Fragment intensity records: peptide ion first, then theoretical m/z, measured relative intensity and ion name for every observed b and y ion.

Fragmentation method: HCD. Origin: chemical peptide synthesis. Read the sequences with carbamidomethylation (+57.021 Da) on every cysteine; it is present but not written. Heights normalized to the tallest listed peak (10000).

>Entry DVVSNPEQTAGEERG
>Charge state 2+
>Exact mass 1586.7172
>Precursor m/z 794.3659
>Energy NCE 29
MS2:
215.103, 5552 <b2> / 232.140, 394 <y2> / 314.171, 3196 <b3> / 361.183, 938 <y3> / 401.203, 865 <b4>
424.199, 51 <y8 2+> / 488.720, 41 <y9 2+> / 490.226, 275 <y4> / 515.246, 278 <b5> / 537.247, 3931 <y10 2+>
547.247, 1809 <y5> / 594.268, 834 <y11 2+> / 612.299, 68 <b6> / 618.284, 1533 <y6> / 637.784, 198 <y12 2+>
687.318, 415 <y13 2+> / 719.332, 2104 <y7> / 741.341, 343 <b7> / 847.390, 1499 <y8> / 869.400, 60 <b8>
970.448, 63 <b9> / 976.433, 614 <y9> / 1073.486, 10000 <y10> / 1187.529, 1442 <y11> / 1274.561, 2423 <y12>
1373.629, 255 <y13>
$$$$

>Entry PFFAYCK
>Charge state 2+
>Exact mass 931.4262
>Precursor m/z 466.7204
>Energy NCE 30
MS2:
147.113, 1733 <y1> / 245.128, 4785 <b2> / 307.143, 5337 <y2> / 392.197, 1129 <b3> / 463.234, 1038 <b4>
470.207, 3855 <y3> / 541.244, 3704 <y4> / 626.297, 339 <b5> / 688.312, 10000 <y5> / 835.381, 6592 <y6>
$$$$

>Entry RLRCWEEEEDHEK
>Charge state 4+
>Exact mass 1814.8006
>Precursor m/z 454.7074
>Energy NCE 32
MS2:
147.113, 1080 <y1> / 207.111, 2507 <y3 2+> / 213.650, 680 <b3 2+> / 258.139, 1985 <b5 3+> / 264.624, 1915 <y4 2+>
270.192, 182 <b2> / 276.155, 1296 <y2> / 293.666, 800 <b4 2+> / 301.154, 106 <b6 3+> / 329.146, 306 <y5 2+>
386.705, 3423 <b5 2+> / 393.667, 98 <y6 2+> / 413.214, 2727 <y3> / 426.294, 193 <b3> / 451.227, 10000 <b6 2+>
458.188, 131 <y7 2+> / 514.225, 974 <b11 3+> / 515.748, 9927 <b7 2+> / 528.241, 2710 <y4> / 557.239, 1821 <b12 3+>
580.269, 6509 <b8 2+> / 615.749, 74 <y9 2+> / 644.791, 2429 <b9 2+> / 657.284, 2037 <y5> / 702.304, 6152 <b10 2+>
770.833, 333 <b11 2+> / 786.326, 774 <y6> / 915.369, 287 <y7>
$$$$

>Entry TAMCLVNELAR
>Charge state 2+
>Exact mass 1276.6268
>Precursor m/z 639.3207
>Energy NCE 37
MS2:
173.092, 6348 <b2> / 175.119, 3225 <y1> / 246.156, 1459 <y2> / 304.133, 1028 <b3> / 359.240, 2345 <y3>
464.163, 419 <b4> / 487.758, 242 <y8 2+> / 488.283, 1453 <y4> / 577.247, 54 <b5> / 602.326, 7490 <y5>
701.394, 10000 <y6> / 814.478, 9229 <y7> / 974.509, 9551 <y8> / 1105.549, 3809 <y9> / 1176.586, 270 <y10>
$$$$

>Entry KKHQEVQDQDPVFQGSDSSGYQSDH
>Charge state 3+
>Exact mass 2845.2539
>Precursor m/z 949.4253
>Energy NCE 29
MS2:
129.102, 919 <b2 2+> / 156.077, 4375 <y1> / 271.104, 1276 <y2> / 358.136, 1796 <y3> / 486.194, 1329 <y4>
618.802, 9365 <b10 2+> / 667.328, 3733 <b11 2+> / 706.279, 2048 <y6> / 716.863, 8403 <b12 2+> / 750.426, 2107 <b6>
790.397, 6582 <b13 2+> / 793.311, 1915 <y7> / 805.840, 5103 <y15 2+> / 854.426, 6562 <b14 2+> / 878.484, 1672 <b7>
880.343, 2949 <y8> / 882.937, 1945 <b15 2+> / 926.453, 1213 <b16 2+> / 993.511, 1282 <b8> / 995.370, 1787 <y9>
1082.402, 1786 <y10> / 1139.424, 10000 <y11> / 1236.597, 4045 <b10> / 1267.482, 1239 <y12> / 1414.551, 2070 <y13>
$$$$

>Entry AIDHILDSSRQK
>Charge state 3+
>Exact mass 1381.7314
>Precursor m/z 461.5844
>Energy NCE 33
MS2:
147.113, 959 <y1> / 185.128, 1388 <b2> / 259.656, 243 <y4 2+> / 275.171, 244 <y2> / 300.155, 280 <b3>
303.172, 3801 <y5 2+> / 360.685, 444 <y6 2+> / 417.227, 1007 <y7 2+> / 431.272, 632 <y3> / 437.214, 2588 <b4>
473.769, 1174 <y8 2+> / 518.305, 1456 <y4> / 542.299, 3201 <y9 2+> / 550.298, 1720 <b5> / 599.812, 4878 <y10 2+>
605.337, 5547 <y5> / 618.820, 194 <b11 2+> / 656.354, 1073 <y11 2+> / 663.382, 246 <b6> / 720.363, 6523 <y6>
778.409, 756 <b7> / 833.448, 10000 <y7> / 946.532, 4844 <y8>
$$$$

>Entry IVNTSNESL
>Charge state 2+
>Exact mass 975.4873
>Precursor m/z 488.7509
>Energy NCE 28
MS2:
132.102, 10000 <y1> / 213.160, 2839 <b2> / 219.134, 4961 <y2> / 758.368, 1957 <b7> / 845.400, 2081 <b8>
$$$$

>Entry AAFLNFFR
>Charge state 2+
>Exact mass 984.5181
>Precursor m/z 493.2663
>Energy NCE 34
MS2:
143.081, 1603 <b2> / 175.119, 1188 <y1> / 290.150, 1840 <b3> / 322.187, 865 <y2> / 348.695, 76 <y5 2+>
422.229, 200 <y6 2+> / 469.256, 1921 <y3> / 583.299, 10000 <y4> / 696.383, 7134 <y5> / 843.451, 4883 <y6>
914.488, 695 <y7>
$$$$

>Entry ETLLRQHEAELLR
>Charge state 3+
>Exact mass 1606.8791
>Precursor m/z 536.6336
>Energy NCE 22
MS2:
175.119, 1879 <y1> / 231.098, 1096 <b2> / 401.287, 941 <y3> / 434.238, 691 <y7 2+> / 439.746, 5352 <b7 2+>
504.267, 7871 <b8 2+> / 530.330, 2062 <y4> / 539.786, 3362 <b9 2+> / 576.318, 3223 <y9 2+> / 601.367, 9565 <y5>
604.307, 2070 <b10 2+> / 632.860, 7578 <y10 2+> / 660.849, 790 <b11 2+> / 689.402, 10000 <y11 2+> / 717.391, 803 <b12 2+>
730.409, 5225 <y6> / 739.926, 1053 <y12 2+> / 741.425, 714 <b6>
$$$$

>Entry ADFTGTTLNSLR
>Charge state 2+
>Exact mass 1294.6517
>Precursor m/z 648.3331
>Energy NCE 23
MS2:
175.119, 1545 <y1> / 187.071, 2014 <b2> / 288.203, 982 <y2> / 334.140, 6069 <b3> / 352.208, 47 <y6 2+>
375.235, 2129 <y3> / 402.732, 134 <y7 2+> / 431.243, 156 <y8 2+> / 435.187, 6655 <b4> / 481.767, 2002 <y9 2+>
489.278, 4507 <y4> / 492.209, 1481 <b5> / 555.301, 7651 <y10 2+> / 593.257, 1259 <b6> / 602.362, 3501 <y5>
612.815, 383 <y11 2+> / 694.304, 382 <b7> / 703.410, 4434 <y6> / 804.457, 3079 <y7> / 807.388, 285 <b8>
861.479, 10000 <y8> / 921.431, 171 <b9> / 962.527, 5068 <y9> / 1008.463, 124 <b10> / 1109.595, 715 <y10>
1121.547, 76 <b11> / 1224.622, 60 <y11>
$$$$

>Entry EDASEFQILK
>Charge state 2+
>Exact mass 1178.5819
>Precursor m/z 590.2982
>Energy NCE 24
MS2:
147.113, 3879 <y1> / 245.077, 2939 <b2> / 260.197, 3877 <y2> / 316.114, 1057 <b3> / 373.281, 2421 <y3>
403.146, 337 <b4> / 432.745, 1322 <y7 2+> / 468.263, 999 <y8 2+> / 501.340, 2803 <y4> / 525.777, 160 <y9 2+>
532.189, 272 <b5> / 648.408, 10000 <y5> / 679.257, 83 <b6> / 777.451, 6362 <y6> / 807.316, 266 <b7>
864.483, 7002 <y7> / 920.400, 323 <b8> / 935.520, 4707 <y8> / 1033.484, 234 <b9> / 1050.547, 753 <y9>
$$$$